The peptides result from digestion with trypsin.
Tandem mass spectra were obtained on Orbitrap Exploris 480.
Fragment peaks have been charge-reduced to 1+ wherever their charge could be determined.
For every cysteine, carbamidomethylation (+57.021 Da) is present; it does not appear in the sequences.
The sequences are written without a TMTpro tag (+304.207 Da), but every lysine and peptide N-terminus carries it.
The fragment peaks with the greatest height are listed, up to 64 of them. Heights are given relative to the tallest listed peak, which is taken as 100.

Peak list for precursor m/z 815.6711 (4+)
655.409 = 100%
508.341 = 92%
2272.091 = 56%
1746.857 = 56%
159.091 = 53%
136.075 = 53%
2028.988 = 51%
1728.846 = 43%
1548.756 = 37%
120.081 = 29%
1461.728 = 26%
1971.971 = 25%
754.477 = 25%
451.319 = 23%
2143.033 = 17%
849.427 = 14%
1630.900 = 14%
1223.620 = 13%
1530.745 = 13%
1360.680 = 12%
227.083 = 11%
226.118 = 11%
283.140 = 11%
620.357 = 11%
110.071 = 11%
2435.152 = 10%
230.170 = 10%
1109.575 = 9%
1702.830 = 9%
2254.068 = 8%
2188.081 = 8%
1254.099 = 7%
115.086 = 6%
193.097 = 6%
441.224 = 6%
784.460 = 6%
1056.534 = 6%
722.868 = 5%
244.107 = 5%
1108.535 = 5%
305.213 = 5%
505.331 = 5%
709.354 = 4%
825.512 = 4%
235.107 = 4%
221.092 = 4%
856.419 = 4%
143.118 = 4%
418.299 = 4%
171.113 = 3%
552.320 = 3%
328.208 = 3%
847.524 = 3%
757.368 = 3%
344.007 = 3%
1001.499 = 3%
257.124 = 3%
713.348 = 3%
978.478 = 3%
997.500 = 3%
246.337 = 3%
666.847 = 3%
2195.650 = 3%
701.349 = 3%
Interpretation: TVDNDFLNHTSPTPQGWGYAVFGK
Estimated confidence: 0.99
Modified residues: only the fixed ones; Formula: C137[13C]14H221N33[15N]4O43; Calculated monoisotopic mass: 3258.6595 Da; Mass error: -1.3 ppm; Cleavages seen: 17 of 23; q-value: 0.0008; Termini: one end was not made by the enzyme; Residues the ladder does not order: T1-V2, N4-D5, F6-L7, P12-T13, P14-Q15, W17-G18
Fragment matches: {"110.071": "immonium H", "120.081": "immonium F", "136.075": "immonium Y", "143.118": "int AV-CO", "159.091": "immonium W", "171.113": "int AV", "193.097": "int GY-CO", "221.092": "int GY", "226.118": "int PQ", "235.107": "int YA", "244.107": "int GW", "283.140": "int PQG", "305.213": "tag ion", "328.208": "y3++", "451.319": "y1+", "505.331": "b2+", "508.341": "y2+", "620.357": "b3+", "655.409": "y3+", "754.477": "y4+", "825.512": "y5+", "849.427": "b5+", "978.478": "b6-H2O+", "1109.575": "b7+", "1223.620": "b8+", "1360.680": "b9+", "1461.728": "b10+", "1530.745": "b11-H2O+", "1548.756": "b11+", "1728.846": "b13-H2O+", "1746.857": "b13+", "1971.971": "b15+", "2028.988": "b16+", "2254.068": "b18-H2O+", "2272.091": "b18+", "2435.152": "b19+"}